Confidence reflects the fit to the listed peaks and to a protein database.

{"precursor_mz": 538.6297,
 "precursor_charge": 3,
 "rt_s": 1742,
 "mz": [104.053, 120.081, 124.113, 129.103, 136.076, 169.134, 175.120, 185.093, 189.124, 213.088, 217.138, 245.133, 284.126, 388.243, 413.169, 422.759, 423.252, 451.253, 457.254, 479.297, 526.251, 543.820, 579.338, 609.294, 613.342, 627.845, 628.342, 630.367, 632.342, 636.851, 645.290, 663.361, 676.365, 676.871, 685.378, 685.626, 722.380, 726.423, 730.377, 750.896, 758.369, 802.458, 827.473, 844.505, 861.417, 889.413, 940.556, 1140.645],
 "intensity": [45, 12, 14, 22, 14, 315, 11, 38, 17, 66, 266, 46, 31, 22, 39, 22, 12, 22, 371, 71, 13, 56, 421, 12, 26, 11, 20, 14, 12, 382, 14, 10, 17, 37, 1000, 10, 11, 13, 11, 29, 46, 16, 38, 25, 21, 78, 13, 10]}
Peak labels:
- y1, 175.120
- y3, 388.243
- y5, 630.367
- y7, 844.505
- y7^2, 422.759
- y8^2, 479.297
- y9^2, 543.820
- y10^2, 579.338
- y11^2, 636.851
- y12^2, 685.378
- y12^3, 457.254
- y13^2, 750.896
- b2, 245.133
- y5-17, 613.342
- y6-17, 726.423
- y7-17, 827.473
- y8-17, 940.556
- y10-17, 1140.645
- y11-18^2, 627.845
- y11-17^2, 628.342
- y12-17^2, 676.871
- a2, 217.138
- internal PD-28, 185.093
- internal PD, 213.088
- internal PDA, 284.126
- internal PDAE, 413.169
- internal PDAEI, 526.251
- imm. M, 104.053
Sequence: LMPDAEITIIERGR
Probability correct: 99%
Alternatives: none found
Chemical formula: C69H120N20O22S | Monoisotopic mass: 1612.8607 Da | Precursor mass error: +4.1 ppm | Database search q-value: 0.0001 | Observed mass: 1612.867 Da

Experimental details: Species sampled: Desulfofundulus sp. TPOSR. The sample: strain: TPOSR (DSM 110707); genome: GCF_011393055.1; material: cells; treatment: lactate (20 mM) as electron donor; time: mid-exponential phase. Digestion enzyme: trypsin. Run on Orbitrap Exploris 480, fragmented with HCD.